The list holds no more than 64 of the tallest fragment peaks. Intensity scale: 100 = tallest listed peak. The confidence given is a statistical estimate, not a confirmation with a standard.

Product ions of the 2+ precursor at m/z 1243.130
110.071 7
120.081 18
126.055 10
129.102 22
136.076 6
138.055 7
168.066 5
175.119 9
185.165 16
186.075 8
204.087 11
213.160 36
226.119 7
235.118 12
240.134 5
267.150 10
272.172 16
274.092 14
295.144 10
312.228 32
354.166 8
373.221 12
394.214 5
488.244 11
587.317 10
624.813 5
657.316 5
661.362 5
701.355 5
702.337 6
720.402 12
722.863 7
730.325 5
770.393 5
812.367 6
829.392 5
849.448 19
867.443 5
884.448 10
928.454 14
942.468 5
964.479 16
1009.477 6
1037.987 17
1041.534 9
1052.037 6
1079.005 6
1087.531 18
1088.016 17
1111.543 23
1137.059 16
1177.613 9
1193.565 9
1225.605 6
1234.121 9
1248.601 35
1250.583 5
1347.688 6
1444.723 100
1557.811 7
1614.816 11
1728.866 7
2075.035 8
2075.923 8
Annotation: 175.12 is y1; 272.17 is y2; 373.22 is y3; 720.40 is y6; 849.45 is y7; 964.48 is y8; 1111.54 is y9; 1248.60 is y10; 1347.69 is y11; 1444.72 is y12; 722.86 is y12++; 1557.81 is y13; 1614.82 is y14; 1728.87 is y15; 1009.48 is y17++; 1037.99 is y18++; 1087.53 is y19++; 1137.06 is y20++; 213.16 is b2; 312.23 is b3; 928.45 is b9; 1041.53 is b10; 770.39 is y13-H2O++; 1079.01 is y19-NH3++; 185.17 is a2; 1234.12 is prec-H2O++; 110.07 is Imm-H; 120.08 is Imm-F
Proposed peptide: VIVVGC[+57.0215]ENGLPVHFDESFITPR
Match probability: 0.99
Modified residues: carbamidomethylation on C6; Monoisotopic mass: 2484.2471 Da; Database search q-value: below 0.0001; Order not shown by the fragments: V1-I2, C6-E7, S17-I19

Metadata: Proteolysis was carried out with trypsin. The data come from Orbitrap Exploris 480.